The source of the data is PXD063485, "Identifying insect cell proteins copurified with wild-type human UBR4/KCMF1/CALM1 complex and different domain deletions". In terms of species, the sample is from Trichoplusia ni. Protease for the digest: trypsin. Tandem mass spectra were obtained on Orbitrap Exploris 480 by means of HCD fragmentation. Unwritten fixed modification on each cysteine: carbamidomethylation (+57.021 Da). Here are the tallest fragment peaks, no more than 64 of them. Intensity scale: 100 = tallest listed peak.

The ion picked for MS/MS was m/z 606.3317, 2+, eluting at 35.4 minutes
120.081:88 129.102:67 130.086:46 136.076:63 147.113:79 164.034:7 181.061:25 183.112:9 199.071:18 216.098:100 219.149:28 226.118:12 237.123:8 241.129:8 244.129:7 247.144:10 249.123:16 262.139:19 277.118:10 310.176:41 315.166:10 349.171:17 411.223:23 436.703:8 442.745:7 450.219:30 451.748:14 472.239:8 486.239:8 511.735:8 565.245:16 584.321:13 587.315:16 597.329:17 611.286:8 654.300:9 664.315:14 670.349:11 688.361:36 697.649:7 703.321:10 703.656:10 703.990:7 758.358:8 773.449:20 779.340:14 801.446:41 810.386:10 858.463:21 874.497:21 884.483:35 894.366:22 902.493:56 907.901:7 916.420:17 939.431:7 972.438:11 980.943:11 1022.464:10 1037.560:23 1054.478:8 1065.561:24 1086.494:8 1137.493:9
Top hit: TRTVETITYK [highly likely]
Calculated mass: 1210.6558 Da; Mass error: -5.7 ppm; Matched intensity: 48%; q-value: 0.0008; Observed mass: 1210.649 Da; Order taken from the database: T1-E5
Marked peaks:
- 129.10: y1-H2O
- 130.09: y1-NH3
- 136.08: immonium Y
- 147.11: y1
- 241.13: b2-NH3
- 310.18: y2
- 411.22: y3
- 442.75: b8-H2O²⁺
- 451.75: b8²⁺
- 587.32: b5
- 597.33: prec-H2O²⁺
- 670.35: b6-H2O
- 688.36: b6
- 773.45: a7
- 801.45: b7
- 874.50: a8
- 884.48: b8-H2O
- 902.49: b8
- 1037.56: a9
- 1065.56: b9